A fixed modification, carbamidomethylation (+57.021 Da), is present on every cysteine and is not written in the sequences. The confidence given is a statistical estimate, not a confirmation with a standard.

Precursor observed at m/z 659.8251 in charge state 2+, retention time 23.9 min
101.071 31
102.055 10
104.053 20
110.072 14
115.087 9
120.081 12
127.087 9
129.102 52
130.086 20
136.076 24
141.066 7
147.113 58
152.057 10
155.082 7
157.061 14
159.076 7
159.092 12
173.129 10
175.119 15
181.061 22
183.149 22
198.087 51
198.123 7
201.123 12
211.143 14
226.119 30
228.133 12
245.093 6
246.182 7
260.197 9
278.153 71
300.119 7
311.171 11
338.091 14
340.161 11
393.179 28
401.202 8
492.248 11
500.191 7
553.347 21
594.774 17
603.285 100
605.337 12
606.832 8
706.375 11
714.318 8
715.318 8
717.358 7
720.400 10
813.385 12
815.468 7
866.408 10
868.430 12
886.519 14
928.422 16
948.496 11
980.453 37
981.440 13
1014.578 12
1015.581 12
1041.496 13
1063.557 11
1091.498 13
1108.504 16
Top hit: LPQNCTLVDMK, near certain, 99%
Formula: C55H95N15O18S2
Theoretical neutral mass: 1317.6421 Da
Mass error: -4.9 ppm
Matched intensity: 54%
Bond coverage: 10 of 10
Source protein: Bifunctional phosphoribosylaminoimidazole carboxylase/phosphoribosylaminoimidazole succinocarboxamide synthetase (PAICS, P22234)
Protein positions: 181-191
Protein's organism: Homo sapiens
Observed mass: 1317.636 Da
Order not shown by the fragments: none
Peak annotations: 101.071: immonium Q | 104.053: immonium M | 129.102: y1-H2O | 130.086: y1-NH3 | 147.113: y1 | 183.149: a2 | 198.123: internal-PQ-CO | 211.143: b2 | 226.119: internal-PQ | 278.153: y2 | 340.161: internal-PQN | 393.179: y3 | 492.248: y4 | 500.191: internal-PQNC | 594.774: y10-NH3^2+ | 603.285: y10^2+ | 605.337: y5 | 706.375: y6 | 714.318: b6 | 866.408: y7 | 980.453: y8 | 1041.496: b9 | 1108.504: y9

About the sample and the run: Sample from Homo sapiens. Recorded for this sample: run type: fraction series; strain: Hep3B; material: cells; health: hepatocellular carcinoma; method: Q Exactive, data-dependent LC-MS/MS; fraction: fraction 4. Fragmentation was done with HCD.